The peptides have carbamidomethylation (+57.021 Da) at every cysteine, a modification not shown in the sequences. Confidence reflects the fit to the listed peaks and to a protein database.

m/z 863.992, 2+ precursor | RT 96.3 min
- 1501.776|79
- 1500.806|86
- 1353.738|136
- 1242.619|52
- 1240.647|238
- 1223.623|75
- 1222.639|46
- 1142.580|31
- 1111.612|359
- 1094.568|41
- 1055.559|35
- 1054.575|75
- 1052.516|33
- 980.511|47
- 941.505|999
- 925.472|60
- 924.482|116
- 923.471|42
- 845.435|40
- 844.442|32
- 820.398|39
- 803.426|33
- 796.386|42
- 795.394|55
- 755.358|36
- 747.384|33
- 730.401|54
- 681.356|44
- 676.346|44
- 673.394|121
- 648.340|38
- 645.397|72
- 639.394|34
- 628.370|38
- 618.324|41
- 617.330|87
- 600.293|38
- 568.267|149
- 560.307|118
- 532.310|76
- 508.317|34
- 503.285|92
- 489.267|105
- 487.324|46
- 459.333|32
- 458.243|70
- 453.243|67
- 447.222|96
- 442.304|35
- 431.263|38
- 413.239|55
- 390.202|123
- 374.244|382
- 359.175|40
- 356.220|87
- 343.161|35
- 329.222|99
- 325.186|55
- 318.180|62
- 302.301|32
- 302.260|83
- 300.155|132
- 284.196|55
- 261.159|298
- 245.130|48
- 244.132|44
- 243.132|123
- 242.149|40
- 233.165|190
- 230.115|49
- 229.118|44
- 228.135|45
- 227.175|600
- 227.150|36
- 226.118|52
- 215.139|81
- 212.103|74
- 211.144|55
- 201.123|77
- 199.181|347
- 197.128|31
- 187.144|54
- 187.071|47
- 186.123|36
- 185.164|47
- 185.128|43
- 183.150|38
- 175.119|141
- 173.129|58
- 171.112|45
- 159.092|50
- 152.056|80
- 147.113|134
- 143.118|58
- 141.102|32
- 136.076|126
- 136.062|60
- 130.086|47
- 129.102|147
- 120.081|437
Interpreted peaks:
120.081 → imm F
129.102 → y1-H2O
130.086 → y1-NH3
143.118 → internal GL-CO
147.113 → y1
171.112 → internal GL
183.150 → internal LP-CO
187.071 → internal EG
199.181 → a2
201.123 → internal DL-CO
211.144 → internal LP
212.103 → internal PN
215.139 → internal LE-CO
227.175 → b2
228.135 → internal NL
229.118 → internal DL
242.149 → internal LQ
243.132 → internal LE
244.132 → y2-NH3
261.159 → y2
300.155 → internal LEG
325.186 → internal LPN
343.161 → internal DLN
374.244 → b3
390.202 → internal FLE
413.239 → internal LEGL
447.222 → internal FLEG
453.243 → internal PNLQ
459.333 → a4
487.324 → b4
489.267 → y4
503.285 → internal LFLE
600.293 → y5-NH3
617.330 → y5
645.397 → a6
673.394 → b6
681.356 → internal PNLQDL
730.401 → y6
844.442 → y7
924.482 → y8-NH3
941.505 → y8
1054.575 → y9
1094.568 → y10-NH3
1111.612 → y10
1222.639 → y11-H2O
1223.623 → y11-NH3
1240.647 → y11
1353.738 → b12
1500.806 → y13
First choice: ILFLEGLPNLQDLNK [99%]
Elemental formula: C80H131N19O23
Calculated monoisotopic mass: 1725.9665 Da
Share of listed intensity explained: 69%
Bonds covered: 13 of 14
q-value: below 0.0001
Measured neutral mass: 1725.969 Da
Order taken from the database: none

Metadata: Digestion enzyme: trypsin. How were the spectra acquired? On Q Exactive HF-X, using HCD.